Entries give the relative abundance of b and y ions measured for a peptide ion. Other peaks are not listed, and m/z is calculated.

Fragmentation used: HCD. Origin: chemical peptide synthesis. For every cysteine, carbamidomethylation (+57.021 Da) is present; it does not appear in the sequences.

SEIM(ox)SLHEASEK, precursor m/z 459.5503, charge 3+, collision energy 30
147.113;30 y_1
217.082;87 b_2
276.155;4 y_2
350.667;19 y_6^2+
363.187;9 y_3
434.225;21 y_4
450.725;31 y_8^2+
524.242;100 y_9^2+
563.267;28 y_5
580.784;82 y_10^2+
645.306;6 y_11^2+
700.326;50 y_6
813.410;15 y_7
900.442;55 y_8
1047.478;5 y_9

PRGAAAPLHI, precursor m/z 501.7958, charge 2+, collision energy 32
132.102;4 y_1
254.161;3 b_2
262.651;1 b_6^2+
269.161;44 y_2
311.183;14 b_3
382.245;1 y_3
436.248;21 b_9^2+
453.257;3 b_5
479.298;4 y_4
524.294;24 b_6
621.347;5 b_7
734.431;100 b_8
749.430;2 y_8
871.490;1 b_9

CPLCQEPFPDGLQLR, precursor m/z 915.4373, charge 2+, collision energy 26
175.119;5 y_1
258.091;3 b_2
288.203;4 y_2
371.175;39 b_3
416.262;5 y_3
531.205;18 b_4
586.367;26 y_5
659.264;11 b_5
701.394;2 y_6
730.354;4 y_12^2+
786.896;2 y_13^2+
788.307;46 b_6
798.447;38 y_7
835.422;14 y_14^2+
945.515;4 y_8
1032.428;12 b_8
1042.568;100 y_9
1171.611;23 y_10
1244.507;5 b_10
1299.669;15 y_11
1459.700;15 y_12
1572.784;2 y_13

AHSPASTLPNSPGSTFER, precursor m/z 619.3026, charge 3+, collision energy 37
175.119;24 y_1
209.103;34 b_2
226.119;4 y_3^2+
296.135;38 b_3
304.162;2 y_2
393.188;4 b_4
397.196;30 y_7^2+
440.712;3 y_8^2+
451.230;7 y_3
464.225;11 b_5
546.259;7 y_10^2+
551.257;4 b_6
552.278;9 y_4
639.310;17 y_5
652.305;17 b_7
696.331;50 y_6
765.389;19 b_8
793.384;100 y_7
880.416;33 y_8
994.459;27 y_9
1091.512;36 y_10

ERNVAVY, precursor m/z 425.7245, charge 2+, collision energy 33
182.081;70 y_1
250.135;3 b_4^2+
281.150;7 y_2
286.151;4 b_2
400.194;13 b_3
499.262;33 b_4
570.299;100 b_5
669.368;37 b_6

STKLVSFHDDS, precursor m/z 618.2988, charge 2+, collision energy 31
106.050;79 y_1
189.087;14 b_2
317.182;24 b_3
430.266;69 b_4
450.751;18 b_8^2+
473.163;76 y_4
508.264;41 b_9^2+
524.259;73 y_9^2+
529.334;35 b_5
565.777;53 b_10^2+
574.783;24 y_10^2+
616.366;14 b_6
620.231;32 y_5
707.263;96 y_6
806.332;100 y_7
900.494;11 b_8
919.416;89 y_8
1047.510;29 y_9

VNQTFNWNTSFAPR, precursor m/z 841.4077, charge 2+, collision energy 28
175.119;5 y_1
214.119;27 b_2
272.172;79 y_2
342.177;34 b_3
343.209;57 y_3
443.225;24 b_4
490.277;19 y_4
577.309;36 y_5
590.293;11 b_5
678.357;37 y_6
704.336;8 b_6
734.852;12 y_12^2+
791.873;5 y_13^2+
792.400;90 y_7
890.416;9 b_7
978.479;69 y_8
1004.458;2 b_8
1092.522;100 y_9
1105.506;1 b_9
1239.591;69 y_10
1340.638;62 y_11
1410.644;2 b_12
1468.697;10 y_12